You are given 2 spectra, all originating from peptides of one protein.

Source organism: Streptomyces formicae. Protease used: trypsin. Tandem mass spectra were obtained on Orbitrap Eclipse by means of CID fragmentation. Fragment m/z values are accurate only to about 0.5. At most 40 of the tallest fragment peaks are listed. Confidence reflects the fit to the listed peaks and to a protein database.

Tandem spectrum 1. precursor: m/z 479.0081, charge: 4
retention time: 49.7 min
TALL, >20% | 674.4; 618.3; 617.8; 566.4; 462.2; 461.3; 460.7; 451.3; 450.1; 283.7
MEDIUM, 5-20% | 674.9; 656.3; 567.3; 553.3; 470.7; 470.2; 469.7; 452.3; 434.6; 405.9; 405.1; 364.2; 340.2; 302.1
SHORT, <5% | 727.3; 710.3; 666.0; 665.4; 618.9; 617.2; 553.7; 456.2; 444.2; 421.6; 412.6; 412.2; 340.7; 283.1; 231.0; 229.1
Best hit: [TMTpro]-RVEGDEDELDK[TMTpro] (99%)
Fragment assignments: 283.7 is y2++, 340.2 is y3++, 405.1 is y4++, 451.3 is y1+, 452.3 is y1+ 13C, 461.3 is b1+, 553.3 is b7++, 566.4 is y2+, 567.3 is y2+ 13C, 617.8 is b8++, 674.4 is b9++

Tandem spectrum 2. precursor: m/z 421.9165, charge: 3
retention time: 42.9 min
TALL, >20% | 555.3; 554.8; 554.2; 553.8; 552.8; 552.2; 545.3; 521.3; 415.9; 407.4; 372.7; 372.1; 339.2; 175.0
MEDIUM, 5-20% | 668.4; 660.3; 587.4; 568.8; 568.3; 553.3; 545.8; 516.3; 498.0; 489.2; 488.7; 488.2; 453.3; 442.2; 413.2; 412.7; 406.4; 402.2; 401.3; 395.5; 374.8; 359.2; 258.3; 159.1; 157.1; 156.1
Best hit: [TMTpro]-TDRVEALR (99%)
Fragment assignments: 175.0 is y1+, 339.2 is b3++, 359.2 is y3+, 372.1 is y6++, 406.4 is b1+, 415.9 is parent-H2O+++, 453.3 is b5++, 488.2 is y4+, 488.7 is b6++, 521.3 is b2+, 545.3 is b7++, 587.4 is y5+

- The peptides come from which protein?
  S-adenosylmethionine synthase (metK, A0A291Q450).

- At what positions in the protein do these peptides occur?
  RVEGDEDELDK (114-124), TDRVEALR (390-397).

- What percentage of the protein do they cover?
  19 of 402 residues (5%).